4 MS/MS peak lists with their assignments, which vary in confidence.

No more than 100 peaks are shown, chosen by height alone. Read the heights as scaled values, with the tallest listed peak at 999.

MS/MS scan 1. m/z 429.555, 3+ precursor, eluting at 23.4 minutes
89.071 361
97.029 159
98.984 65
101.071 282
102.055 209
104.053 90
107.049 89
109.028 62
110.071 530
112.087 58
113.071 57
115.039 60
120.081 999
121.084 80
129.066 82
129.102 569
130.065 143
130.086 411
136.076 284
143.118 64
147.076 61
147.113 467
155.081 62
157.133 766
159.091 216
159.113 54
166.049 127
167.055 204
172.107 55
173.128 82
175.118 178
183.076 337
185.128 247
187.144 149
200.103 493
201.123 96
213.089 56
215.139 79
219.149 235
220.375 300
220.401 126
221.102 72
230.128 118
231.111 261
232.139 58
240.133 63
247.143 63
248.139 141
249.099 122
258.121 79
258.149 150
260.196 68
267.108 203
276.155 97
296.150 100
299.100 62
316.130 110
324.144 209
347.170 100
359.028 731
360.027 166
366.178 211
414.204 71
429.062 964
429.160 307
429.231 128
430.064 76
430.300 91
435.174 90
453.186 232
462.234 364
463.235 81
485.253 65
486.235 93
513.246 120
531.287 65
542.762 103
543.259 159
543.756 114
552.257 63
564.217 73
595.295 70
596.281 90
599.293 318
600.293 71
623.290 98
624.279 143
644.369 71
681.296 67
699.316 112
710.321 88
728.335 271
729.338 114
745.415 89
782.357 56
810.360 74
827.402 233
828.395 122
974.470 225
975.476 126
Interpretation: LAQFVEHWEK
Confidence: 99%
Peak assignments:
  147.113 y1
  276.155 y2
  462.234 y3
  599.293 y4
  728.335 y5
  827.402 y6
  414.204 y6^2
  974.470 y7
  185.128 b2
  129.102 y1-H2O
  130.086 y1-NH3
  710.321 y5-H2O
  542.762 y8-H2O^2
  543.259 y8-NH3^2
  157.133 a2
  347.170 AQF internal
  366.178 VEH internal
  435.174 EHW-H2O internal
  453.186 EHW internal
  513.246 FVEH internal
  552.257 VEHW internal
  101.071 imm(Q)
  102.055 imm(E)
  110.071 imm(H)
  120.081 imm(F)
  159.091 imm(W)
  121.084 imm(F) isotope
  463.235 y3 isotope
  543.756 y8-NH3^2 isotope
  600.293 y4 isotope
  729.338 y5 isotope
  975.476 y7 isotope

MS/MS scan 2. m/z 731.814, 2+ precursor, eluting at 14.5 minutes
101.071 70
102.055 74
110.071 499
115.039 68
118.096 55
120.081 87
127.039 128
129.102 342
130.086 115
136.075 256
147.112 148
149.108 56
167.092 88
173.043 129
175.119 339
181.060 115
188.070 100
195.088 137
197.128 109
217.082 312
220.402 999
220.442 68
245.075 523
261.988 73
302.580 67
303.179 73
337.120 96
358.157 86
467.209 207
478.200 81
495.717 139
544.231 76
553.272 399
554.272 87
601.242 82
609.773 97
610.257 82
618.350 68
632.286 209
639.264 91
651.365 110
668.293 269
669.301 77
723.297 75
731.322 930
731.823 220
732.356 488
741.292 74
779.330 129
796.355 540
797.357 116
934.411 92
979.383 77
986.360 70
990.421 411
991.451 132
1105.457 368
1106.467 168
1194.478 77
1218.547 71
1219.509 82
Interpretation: DEIDGHQDSYQR
Confidence: 99%
Peak assignments:
  175.119 y1
  303.179 y2
  553.272 y4
  668.293 y5
  796.355 y6
  467.209 y7^2
  990.421 y8
  495.717 y8^2
  1105.457 y9
  1218.547 y10
  609.773 y10^2
  245.075 b2
  358.157 b3
  779.330 y6-NH3
  544.231 y9-H2O^2
  979.383 b9-H2O
  217.082 a2
  723.297 parent-NH3^2
  167.092 GH-CO internal
  195.088 GH internal
  101.071 imm(Q)
  102.055 imm(E)
  110.071 imm(H)
  136.075 imm(Y)
  554.272 y4 isotope
  669.301 y5 isotope
  797.357 y6 isotope
  1106.467 y9 isotope

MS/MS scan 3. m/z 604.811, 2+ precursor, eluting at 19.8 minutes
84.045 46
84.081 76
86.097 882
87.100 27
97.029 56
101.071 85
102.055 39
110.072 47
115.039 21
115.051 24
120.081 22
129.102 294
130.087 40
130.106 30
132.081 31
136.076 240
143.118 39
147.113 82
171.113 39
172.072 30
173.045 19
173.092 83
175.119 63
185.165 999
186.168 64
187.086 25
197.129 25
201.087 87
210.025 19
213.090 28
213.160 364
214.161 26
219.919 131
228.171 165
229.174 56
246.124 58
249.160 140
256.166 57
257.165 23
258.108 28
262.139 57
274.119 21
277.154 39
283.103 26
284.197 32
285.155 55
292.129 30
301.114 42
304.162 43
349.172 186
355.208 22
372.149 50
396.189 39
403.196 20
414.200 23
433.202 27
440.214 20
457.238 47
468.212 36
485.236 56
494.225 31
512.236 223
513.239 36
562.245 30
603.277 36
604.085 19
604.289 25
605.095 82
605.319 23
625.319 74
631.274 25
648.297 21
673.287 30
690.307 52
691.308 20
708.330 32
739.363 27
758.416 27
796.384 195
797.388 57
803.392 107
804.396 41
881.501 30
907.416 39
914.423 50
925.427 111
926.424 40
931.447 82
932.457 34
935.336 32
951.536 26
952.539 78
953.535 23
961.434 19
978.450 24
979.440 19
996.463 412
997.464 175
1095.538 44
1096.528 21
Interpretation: LVAEGNLYSDK
Confidence: 99%
Peak assignments:
  147.113 y1
  262.139 y2
  349.172 y3
  512.236 y4
  625.319 y5
  739.363 y6
  796.384 y7
  925.427 y8
  996.463 y9
  1095.538 y10
  213.160 b2
  284.197 b3
  129.102 y1-H2O
  130.087 y1-NH3
  494.225 y4-H2O
  907.416 y8-H2O
  978.450 y9-H2O
  979.440 y9-NH3
  185.165 a2
  143.118 VA-CO internal
  171.113 VA internal
  172.072 GN internal
  173.092 AE-CO internal
  201.087 AE internal
  249.160 LY-CO internal
  258.108 AEG internal
  277.154 LY internal
  283.103 EGN-H2O internal
  285.155 GNL internal
  301.114 EGN internal
  372.149 AEGN internal
  414.200 EGNL internal
  84.045 imm(E-H2O)
  84.081 imm(K-NH3)
  86.097 imm(L/I)
  102.055 imm(E)
  136.076 imm(Y)
  87.100 imm(L/I) isotope
  130.106 y1-H2O isotope
  186.168 a2 isotope
  214.161 b2 isotope
  513.239 y4 isotope
  797.388 y7 isotope
  926.424 y8 isotope
  997.464 y9 isotope

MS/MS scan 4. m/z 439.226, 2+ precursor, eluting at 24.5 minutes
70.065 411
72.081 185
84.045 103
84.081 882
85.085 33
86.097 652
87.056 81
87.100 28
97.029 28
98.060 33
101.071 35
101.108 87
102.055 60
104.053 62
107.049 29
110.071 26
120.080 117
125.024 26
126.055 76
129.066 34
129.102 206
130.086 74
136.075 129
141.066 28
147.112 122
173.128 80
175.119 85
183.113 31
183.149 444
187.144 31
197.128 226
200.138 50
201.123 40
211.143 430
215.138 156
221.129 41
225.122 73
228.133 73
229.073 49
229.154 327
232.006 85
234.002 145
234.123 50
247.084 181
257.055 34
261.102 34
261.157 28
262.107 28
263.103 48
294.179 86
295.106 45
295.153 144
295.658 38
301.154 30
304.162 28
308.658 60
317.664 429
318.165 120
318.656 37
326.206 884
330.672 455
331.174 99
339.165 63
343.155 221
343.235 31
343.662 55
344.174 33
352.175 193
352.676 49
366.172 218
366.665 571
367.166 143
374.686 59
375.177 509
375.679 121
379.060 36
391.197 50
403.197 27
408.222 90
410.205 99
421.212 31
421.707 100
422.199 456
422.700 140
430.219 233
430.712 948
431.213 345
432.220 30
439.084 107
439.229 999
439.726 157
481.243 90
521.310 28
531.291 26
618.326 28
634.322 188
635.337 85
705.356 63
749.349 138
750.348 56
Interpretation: KDELMNK
Confidence: 15%
Not ruled out: KDEIMNK, 15%
These differ only by I and L, which have the same mass.
Peak assignments, assuming the first:
  147.112 y1
  261.157 y2
  634.322 y5
  317.664 y5^2
  749.349 y6
  375.177 y6^2
  366.172 b6^2
  129.102 y1-H2O
  130.086 y1-NH3
  308.658 y5-H2O^2
  366.665 y6-NH3^2
  101.108 a1
  430.219 parent-H2O^2
  430.712 parent-NH3^2
  84.045 imm(E-H2O)
  84.081 imm(K-NH3)
  86.097 imm(L/I)
  87.056 imm(N)
  102.055 imm(E)
  104.053 imm(M)
  85.085 imm(K-NH3) isotope
  87.100 imm(L/I) isotope
  318.165 y5^2 isotope
  367.166 y6-NH3^2 isotope
  375.679 y6^2 isotope
  431.213 parent-NH3^2 isotope
  750.348 y6 isotope

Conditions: Proteins were proteolysed with trypsin. The fragmentation method was HCD, and the measurements were made on Q Exactive HF.